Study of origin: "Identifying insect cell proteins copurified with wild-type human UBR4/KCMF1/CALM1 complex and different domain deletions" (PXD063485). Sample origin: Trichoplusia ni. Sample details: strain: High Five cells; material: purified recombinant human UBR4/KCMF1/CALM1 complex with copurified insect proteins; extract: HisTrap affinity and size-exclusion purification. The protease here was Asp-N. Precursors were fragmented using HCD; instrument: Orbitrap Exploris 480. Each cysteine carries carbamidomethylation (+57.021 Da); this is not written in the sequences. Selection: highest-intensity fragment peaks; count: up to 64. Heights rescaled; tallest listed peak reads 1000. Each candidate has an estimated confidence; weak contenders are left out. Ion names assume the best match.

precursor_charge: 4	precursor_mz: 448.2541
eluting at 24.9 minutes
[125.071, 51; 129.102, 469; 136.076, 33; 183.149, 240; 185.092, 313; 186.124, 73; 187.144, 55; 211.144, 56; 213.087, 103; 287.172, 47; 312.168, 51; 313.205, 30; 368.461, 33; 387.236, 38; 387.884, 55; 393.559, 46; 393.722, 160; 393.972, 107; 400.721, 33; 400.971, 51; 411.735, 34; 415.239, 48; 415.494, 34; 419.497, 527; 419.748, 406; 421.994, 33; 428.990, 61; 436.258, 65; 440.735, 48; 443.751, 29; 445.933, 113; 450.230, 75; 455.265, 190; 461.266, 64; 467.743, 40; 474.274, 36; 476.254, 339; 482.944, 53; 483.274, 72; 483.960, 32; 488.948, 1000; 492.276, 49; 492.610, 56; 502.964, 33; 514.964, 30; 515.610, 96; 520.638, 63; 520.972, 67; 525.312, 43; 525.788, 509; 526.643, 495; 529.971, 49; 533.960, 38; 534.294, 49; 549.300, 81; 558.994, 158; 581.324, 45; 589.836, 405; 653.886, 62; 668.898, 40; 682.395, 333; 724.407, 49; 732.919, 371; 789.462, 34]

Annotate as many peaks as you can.
136.076 Y immonium | 183.149 internal PI-CO | 185.092 a2 | 186.124 internal GK | 211.144 internal PI | 213.087 b2 | 287.172 internal TGK | 312.168 y4 2+ | 393.559 y9 3+ | 419.497 y14 4+ | 419.748 y14 4+ isotope | 436.258 y10 3+ | 440.735 y6 2+ | 443.751 p-H2O 4+ | 455.265 y11 3+ | 467.743 y7-NH3 2+ | 476.254 y7 2+ | 488.948 y12 3+ | 525.788 y8 2+ | 526.643 y13 3+ | 558.994 y14 3+ | 581.324 y9-NH3 2+ | 589.836 y9 2+ | 653.886 y10 2+ | 682.395 y11 2+ | 724.407 y12-NH3 2+ | 732.919 y12 2+ | 789.462 y13 2+

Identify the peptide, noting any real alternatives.
DPITGKKVAKERYRE
ID confidence: secure